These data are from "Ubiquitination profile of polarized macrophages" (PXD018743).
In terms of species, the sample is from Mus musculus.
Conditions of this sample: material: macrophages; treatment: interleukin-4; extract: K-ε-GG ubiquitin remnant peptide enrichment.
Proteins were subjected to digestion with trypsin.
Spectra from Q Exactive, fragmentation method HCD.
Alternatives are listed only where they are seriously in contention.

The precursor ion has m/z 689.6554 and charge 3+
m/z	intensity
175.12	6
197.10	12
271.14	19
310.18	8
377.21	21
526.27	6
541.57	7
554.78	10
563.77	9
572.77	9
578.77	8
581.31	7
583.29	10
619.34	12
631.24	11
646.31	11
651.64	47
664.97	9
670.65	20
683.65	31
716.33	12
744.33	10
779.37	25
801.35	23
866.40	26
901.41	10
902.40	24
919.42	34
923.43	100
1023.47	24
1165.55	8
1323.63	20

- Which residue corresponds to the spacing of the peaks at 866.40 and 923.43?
  Spacing 57.03 -> glycine (G), residue mass 57.02.

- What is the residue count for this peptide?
  17 amino acid residues.

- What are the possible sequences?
  GRPC(cam)C(cam)IGTK(gg)GSC(cam)EITTR
Assignment confidence: 0.99
Runners-up: -

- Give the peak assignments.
  175.12 [y1]; 197.10 [b2-NH3]; 377.21 [y3]; 563.77 [b9-H2O²⁺]; 572.77 [b9²⁺]; 583.29 [y9²⁺]; 619.34 [y5]; 631.24 [b5]; 670.65 [y16³⁺]; 683.65 [p-H2O³⁺]; 716.33 [a6]; 744.33 [b6]; 779.37 [y6]; 801.35 [b7]; 866.40 [y7]; 902.40 [b8]; 923.43 [y8]; 1323.63 [y11]